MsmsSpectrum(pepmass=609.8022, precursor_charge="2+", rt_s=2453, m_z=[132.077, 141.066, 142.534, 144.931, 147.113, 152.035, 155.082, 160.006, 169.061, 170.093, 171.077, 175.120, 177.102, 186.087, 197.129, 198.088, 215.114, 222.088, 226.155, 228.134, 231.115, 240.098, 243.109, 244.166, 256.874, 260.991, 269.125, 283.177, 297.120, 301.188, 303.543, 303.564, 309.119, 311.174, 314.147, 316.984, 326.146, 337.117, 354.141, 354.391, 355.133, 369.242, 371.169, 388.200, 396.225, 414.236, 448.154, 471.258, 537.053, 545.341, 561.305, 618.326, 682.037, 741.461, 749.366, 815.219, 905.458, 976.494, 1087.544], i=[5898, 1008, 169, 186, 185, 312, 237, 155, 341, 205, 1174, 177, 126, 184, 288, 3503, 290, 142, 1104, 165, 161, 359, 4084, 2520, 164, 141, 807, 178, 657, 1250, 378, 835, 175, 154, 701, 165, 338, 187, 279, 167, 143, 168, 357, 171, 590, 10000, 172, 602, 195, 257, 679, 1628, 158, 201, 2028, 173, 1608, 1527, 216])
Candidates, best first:
* [Carbamidomethyl]-GQAGVMGFP[Oxidation]GPK	75%
Observed mass: 1217.590 Da
Labelled peaks: 147.113 (y1) | 155.082 (int(GP)) | 171.077 (int(P[Oxidation]G)) | 215.114 (a2) | 226.155 (y2-H2O) | 228.134 (int(AGV)) | 231.115 (int(VM)) | 243.109 (b2) | 244.166 (y2) | 283.177 (y3-H2O) | 297.120 (b3-NH3) | 301.188 (y3) | 314.147 (b3) | 354.141 (b4-NH3) | 371.169 (b4) | 396.225 (y4-H2O) | 414.236 (y4) | 561.305 (y5) | 618.326 (y6) | 749.366 (y7) | 905.458 (y9) | 976.494 (y10)

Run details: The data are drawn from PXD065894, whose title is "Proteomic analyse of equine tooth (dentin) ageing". The sample was prepared from Equus caballus. Experimental condition: material: dentin. The protease used was trypsin. The peptides were measured on Q Exactive HF.